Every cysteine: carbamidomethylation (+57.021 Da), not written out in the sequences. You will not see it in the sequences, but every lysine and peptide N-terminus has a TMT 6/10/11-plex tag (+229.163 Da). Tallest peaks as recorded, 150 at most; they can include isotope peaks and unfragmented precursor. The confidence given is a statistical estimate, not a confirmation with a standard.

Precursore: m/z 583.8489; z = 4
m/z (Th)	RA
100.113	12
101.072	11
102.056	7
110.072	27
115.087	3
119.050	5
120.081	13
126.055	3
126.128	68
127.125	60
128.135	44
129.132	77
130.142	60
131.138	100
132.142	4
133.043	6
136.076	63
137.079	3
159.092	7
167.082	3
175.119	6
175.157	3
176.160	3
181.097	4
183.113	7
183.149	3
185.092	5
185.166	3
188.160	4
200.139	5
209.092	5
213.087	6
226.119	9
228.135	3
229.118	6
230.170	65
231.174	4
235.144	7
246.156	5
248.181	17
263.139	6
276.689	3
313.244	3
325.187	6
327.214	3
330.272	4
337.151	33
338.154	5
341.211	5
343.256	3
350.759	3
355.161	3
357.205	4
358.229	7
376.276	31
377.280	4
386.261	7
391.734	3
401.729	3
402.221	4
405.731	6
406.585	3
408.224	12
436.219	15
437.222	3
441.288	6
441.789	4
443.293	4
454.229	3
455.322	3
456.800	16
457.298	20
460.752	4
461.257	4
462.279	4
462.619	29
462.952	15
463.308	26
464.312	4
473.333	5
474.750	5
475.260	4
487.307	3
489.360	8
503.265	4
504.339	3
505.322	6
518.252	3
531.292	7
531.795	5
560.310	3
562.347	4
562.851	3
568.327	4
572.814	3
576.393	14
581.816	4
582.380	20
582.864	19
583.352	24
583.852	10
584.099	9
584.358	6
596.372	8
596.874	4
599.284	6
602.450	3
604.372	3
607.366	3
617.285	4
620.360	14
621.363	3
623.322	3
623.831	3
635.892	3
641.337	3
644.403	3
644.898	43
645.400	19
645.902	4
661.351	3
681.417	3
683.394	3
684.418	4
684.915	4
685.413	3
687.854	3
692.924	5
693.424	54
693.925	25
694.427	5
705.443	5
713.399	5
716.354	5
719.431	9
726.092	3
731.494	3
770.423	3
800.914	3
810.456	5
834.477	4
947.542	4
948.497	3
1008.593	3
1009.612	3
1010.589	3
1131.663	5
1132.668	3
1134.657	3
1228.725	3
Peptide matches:
1) QVYVLDPPKEELSK	99%
Chemical formula: C99[13C]12H181N20[15N]3O30 | Calculated mass: 2331.3658 Da | Matched intensity: 62% | Backbone bonds with an ion: 11 of 13 | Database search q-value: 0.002 | Measured neutral mass: 2331.366 Da | Residues whose order the peaks leave open: L5-D6
Annotation: y1 = 376.28, y2 = 463.31, y3 = 576.39, y5 = 834.48, y6++ = 596.37, y7++ = 644.90, y8++ = 693.42, y8+++ = 462.62, b1 = 358.23, b2 = 457.30, b3 = 620.36, b4 = 719.43, b6 = 947.54, y7-H2O++ = 635.89, y8-H2O++ = 684.42, y8-NH3++ = 684.92, p++++ = 583.85, PKE internal = 584.36, PPKE internal = 681.42, PKEE internal = 713.40, PPKEE internal = 810.46, imm Q = 101.07, imm E = 102.06, imm Y = 136.08, whole tag = 230.17, reporter = 126.13, reporter = 127.13, reporter = 128.14, reporter = 129.13, reporter = 130.14, reporter = 131.14, reporter M+1 = 132.14, imm Y M+1 = 137.08, whole tag M+1 = 231.17, y1 M+1 = 377.28, y8+++ M+1 = 462.95, y2 M+1 = 464.31, p++++ M+1 = 584.10, y6++ M+1 = 596.87, b3 M+1 = 621.36, y7++ M+1 = 645.40, y7++ M+2 = 645.90, y8-NH3++ M+1 = 685.41, y8++ M+1 = 693.93, y8++ M+2 = 694.43

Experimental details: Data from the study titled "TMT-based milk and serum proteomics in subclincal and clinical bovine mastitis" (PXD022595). Taxonomy: Bos taurus. The sample: material: serum. Proteolysis was carried out with trypsin. Acquisition was done on Q Exactive.